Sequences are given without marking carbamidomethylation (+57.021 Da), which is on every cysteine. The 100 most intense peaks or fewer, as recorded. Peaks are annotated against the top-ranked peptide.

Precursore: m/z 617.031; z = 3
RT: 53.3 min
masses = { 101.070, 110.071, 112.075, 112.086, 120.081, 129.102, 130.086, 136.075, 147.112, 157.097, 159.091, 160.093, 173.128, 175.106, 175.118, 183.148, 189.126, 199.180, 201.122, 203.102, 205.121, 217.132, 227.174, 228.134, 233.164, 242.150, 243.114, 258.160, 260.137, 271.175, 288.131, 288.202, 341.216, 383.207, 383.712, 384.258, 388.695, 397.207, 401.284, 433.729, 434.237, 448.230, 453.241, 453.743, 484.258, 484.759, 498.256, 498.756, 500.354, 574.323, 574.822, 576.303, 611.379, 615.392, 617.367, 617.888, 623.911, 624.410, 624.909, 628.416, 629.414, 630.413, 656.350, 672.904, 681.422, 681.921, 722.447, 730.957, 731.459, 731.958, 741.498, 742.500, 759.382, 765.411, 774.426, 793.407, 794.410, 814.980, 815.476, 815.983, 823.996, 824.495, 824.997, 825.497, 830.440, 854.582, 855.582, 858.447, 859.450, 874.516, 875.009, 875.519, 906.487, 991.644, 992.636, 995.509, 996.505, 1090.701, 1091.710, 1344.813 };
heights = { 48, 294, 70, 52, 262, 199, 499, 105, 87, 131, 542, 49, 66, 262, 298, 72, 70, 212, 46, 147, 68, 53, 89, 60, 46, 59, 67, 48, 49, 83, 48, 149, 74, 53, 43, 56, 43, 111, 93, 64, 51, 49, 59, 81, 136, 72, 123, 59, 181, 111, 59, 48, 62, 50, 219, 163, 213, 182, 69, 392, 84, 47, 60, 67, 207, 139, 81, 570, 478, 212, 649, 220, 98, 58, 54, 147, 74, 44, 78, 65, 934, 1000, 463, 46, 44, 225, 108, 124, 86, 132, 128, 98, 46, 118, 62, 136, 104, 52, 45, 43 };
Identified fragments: y1 175.118 | y2 288.202 | y3 401.284 | y4 500.354 | y5 628.416 | y6 741.498 | y7 854.582 | y8 991.644 | y9 1090.701 | y10 2+ 623.911 | y11 2+ 681.422 | y12 2+ 730.957 | y13 2+ 823.996 | y14 2+ 874.516 | b2 203.102 | b6 759.382 | b7 858.447 | b8 995.509 | b8 2+ 498.256 | y2-NH3 271.175 | y3-NH3 384.258 | y5-NH3 611.379 | y10-NH3 2+ 615.392 | y11-NH3 1344.813 | y11-NH3 2+ 672.904 | y12-NH3 2+ 722.447 | y13-H2O 2+ 814.980 | y13-NH3 2+ 815.476 | a2 175.106 | IL-CO internal 199.180 | IL internal 227.174 | QV internal 228.134 | LQ internal 242.150 | LQV internal 341.216 | immonium Q 101.070 | immonium H 110.071 | immonium R-NH3 112.086 | immonium W 159.091 | immonium W iso1 160.093 | b8 2+ iso1 498.756 | y10 2+ iso1 624.410 | y10 2+ iso2 624.909 | y5 iso1 629.414 | y5 iso2 630.413 | y11 2+ iso1 681.921 | y12 2+ iso1 731.459 | y12 2+ iso2 731.958 | y6 iso1 742.500 | y13-NH3 2+ iso1 815.983 | y13 2+ iso1 824.495 | y13 2+ iso2 824.997 | y13 2+ iso3 825.497 | y7 iso1 855.582 | b7 iso1 859.450 | b8 iso1 996.505 | y9 iso1 1091.710
Top hit: TTWVDRVHILQVLLR, probability 99%
Mods: none | Calculated monoisotopic mass: 1848.0734 Da | Cleavages seen: 14 of 14 | Measured neutral mass: 1848.071 Da | Residues the ladder does not order: none

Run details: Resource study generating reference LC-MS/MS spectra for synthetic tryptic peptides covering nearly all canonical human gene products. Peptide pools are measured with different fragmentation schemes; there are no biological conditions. The sample: run type: standard. Fragmented by HCD. The peptides are synthetic standards.